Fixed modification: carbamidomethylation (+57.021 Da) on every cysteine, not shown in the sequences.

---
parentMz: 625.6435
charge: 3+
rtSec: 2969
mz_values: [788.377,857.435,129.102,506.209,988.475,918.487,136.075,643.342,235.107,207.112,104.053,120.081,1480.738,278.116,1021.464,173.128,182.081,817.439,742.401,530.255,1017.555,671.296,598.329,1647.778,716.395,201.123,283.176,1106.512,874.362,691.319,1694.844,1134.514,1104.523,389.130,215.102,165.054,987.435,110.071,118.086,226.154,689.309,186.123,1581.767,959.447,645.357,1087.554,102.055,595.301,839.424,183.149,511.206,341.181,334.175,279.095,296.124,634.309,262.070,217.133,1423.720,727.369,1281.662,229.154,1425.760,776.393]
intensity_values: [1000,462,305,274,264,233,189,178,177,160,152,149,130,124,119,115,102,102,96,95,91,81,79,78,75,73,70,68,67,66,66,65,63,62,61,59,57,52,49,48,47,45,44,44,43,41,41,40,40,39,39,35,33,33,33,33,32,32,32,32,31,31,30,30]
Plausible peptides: {"KSGDAAIVDMVPGKPMCV": "firm"}
Mods: only the fixed ones
Chemical formula: C79H135N21O25S3
Monoisotopic mass: 1873.9100 Da
Matched intensity: 49%
Bonds covered: 11 of 17
Precursor neutral mass: 1873.909 Da
Annotated peaks: y1 (118.086), y2 (278.116), y4 (506.209), y5 (634.309), y6 (691.319), y7 (788.377), b6 (530.255), b7 (643.342), b8 (742.401), b9 (857.435), b10 (988.475), b11 (1087.554), b9-H2O (839.424), internal-GK (186.123), internal-VD (215.102), internal-KP (226.154), internal-PGK (283.176), internal-PMC (389.130), internal-PGKPMC (671.296), imm M (104.053)

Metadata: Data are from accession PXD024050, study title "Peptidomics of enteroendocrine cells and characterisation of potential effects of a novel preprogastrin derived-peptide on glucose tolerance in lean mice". The specimen is from Mus musculus. The workflow contained no protease digestion step. The peptides were measured on Q Exactive.